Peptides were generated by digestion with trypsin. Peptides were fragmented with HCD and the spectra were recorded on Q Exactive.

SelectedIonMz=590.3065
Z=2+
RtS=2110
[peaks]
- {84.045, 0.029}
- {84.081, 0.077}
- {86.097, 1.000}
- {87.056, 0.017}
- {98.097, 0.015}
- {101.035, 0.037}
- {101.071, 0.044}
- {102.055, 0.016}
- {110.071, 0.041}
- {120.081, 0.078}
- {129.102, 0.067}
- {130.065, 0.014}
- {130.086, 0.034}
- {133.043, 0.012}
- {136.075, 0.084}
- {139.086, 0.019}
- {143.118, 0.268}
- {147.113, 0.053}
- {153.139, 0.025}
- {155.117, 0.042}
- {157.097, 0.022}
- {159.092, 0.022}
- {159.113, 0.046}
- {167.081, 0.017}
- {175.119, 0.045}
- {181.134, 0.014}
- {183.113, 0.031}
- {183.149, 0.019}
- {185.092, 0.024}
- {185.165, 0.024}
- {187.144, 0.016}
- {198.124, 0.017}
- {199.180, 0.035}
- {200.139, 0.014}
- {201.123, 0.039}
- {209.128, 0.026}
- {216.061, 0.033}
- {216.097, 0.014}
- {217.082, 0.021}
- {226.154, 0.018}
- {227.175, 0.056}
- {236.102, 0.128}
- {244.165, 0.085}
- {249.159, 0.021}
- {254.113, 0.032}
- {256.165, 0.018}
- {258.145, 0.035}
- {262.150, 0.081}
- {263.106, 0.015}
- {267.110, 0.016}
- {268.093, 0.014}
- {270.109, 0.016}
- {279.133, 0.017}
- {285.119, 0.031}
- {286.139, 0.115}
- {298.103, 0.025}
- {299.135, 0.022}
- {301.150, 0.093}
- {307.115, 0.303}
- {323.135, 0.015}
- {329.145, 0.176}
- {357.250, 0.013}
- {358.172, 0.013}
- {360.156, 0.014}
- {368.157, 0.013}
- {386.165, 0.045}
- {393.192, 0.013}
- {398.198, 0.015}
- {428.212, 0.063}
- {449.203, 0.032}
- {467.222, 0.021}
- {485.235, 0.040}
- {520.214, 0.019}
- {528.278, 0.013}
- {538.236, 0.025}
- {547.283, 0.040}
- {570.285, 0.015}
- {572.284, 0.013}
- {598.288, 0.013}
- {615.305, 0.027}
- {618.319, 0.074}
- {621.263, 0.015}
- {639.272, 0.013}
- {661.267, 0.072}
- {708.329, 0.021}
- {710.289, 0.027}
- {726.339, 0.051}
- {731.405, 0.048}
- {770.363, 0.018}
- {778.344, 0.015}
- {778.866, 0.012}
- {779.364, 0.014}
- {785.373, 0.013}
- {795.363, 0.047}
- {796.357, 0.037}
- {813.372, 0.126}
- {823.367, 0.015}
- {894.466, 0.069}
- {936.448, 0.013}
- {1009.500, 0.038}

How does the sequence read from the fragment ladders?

In neutral form, the 2+ precursor at m/z 590.3065 has a mass of 1178.598 Da.

y-ion series, C-terminus onward, starting at 19.018 (water plus a proton):
y1 175.119: +156.101 = R
y2 262.150: +87.031 = S
y 547.283: +285.133 = a gap that could be E + R, or V + W
y 618.319: +71.036 = A
y 731.405: +113.086 = L/I
y 894.466: +163.061 = Y
y 1009.500: +115.034 = D
From the final y ion to the full peptide (MH+): 170.11 = L/I with the terminal +57.02

b-ion series, N-terminus onward, starting at 1.007 (a proton):
b2 286.139: +285.132 = a gap that could be E + R, or V + W
b3 449.203: +163.064 = Y

What the steps support is [Carbamidomethyl]-LDYLA[285.133 Da]SR; they leave the rest open. Leu and Ile weigh the same, so both are written L.

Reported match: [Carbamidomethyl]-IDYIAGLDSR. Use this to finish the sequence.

- GLD: calculated 285.132, observed 285.133
Peptide mass: 1178.593 Da (calculated).

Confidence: 0.85
Matched peaks:
m/z 86.097: imm L/I
m/z 136.075: imm Y
m/z 143.118: a1
m/z 175.119: y1
m/z 258.145: a2
m/z 262.150: y2
m/z 286.139: b2
m/z 301.150: y6-NH3++
m/z 449.203: b3
m/z 547.283: y5
m/z 618.319: y6
m/z 731.405: y7
m/z 894.466: y8
m/z 1009.500: y9